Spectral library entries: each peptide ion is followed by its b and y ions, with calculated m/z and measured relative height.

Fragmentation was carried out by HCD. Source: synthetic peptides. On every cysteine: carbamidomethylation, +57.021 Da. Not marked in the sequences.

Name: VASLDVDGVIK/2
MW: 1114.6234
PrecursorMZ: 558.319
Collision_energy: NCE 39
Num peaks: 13
147.113 34 y1
171.113 100 b2
258.145 28 b3
260.197 60 y2
359.265 9 y3
416.287 64 y4
531.314 36 y5
630.382 45 y6
745.409 83 y7
757.373 3 b8
858.493 18 y8
945.525 49 y9
1016.562 22 y10

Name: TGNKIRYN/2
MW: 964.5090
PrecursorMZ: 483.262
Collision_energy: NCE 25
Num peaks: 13
133.061 22 y1
159.076 19 b2
273.119 14 b3
296.124 14 y2
347.206 14 y5^2
404.227 81 y6^2
417.235 38 b7^2
432.738 52 y7^2
452.225 41 y3
514.298 16 b5
565.309 100 y4
670.399 15 b6
693.404 49 y5

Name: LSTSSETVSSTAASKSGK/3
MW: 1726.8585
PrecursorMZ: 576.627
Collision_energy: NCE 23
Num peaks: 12
201.123 23 b2
389.203 1 b4
462.243 3 y10^2
511.777 1 y11^2
626.823 4 y13^2
648.367 2 y7
670.339 16 y14^2
713.855 29 y15^2
749.415 2 y8
764.378 100 y16^2
807.894 52 y17^2
923.479 3 y10

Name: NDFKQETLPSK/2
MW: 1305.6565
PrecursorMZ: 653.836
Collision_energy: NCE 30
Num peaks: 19
147.113 17 y1
230.077 24 b2
234.145 13 y2
331.198 100 y3
377.146 18 b3
444.282 9 y4
465.766 7 y8^2
505.241 2 b4
539.301 41 y9^2
545.329 10 y5
596.814 11 y10^2
633.299 5 b5
674.372 14 y6
762.342 5 b6
802.430 29 y7
863.389 7 b7
930.525 18 y8
976.473 17 b8
1077.594 8 y9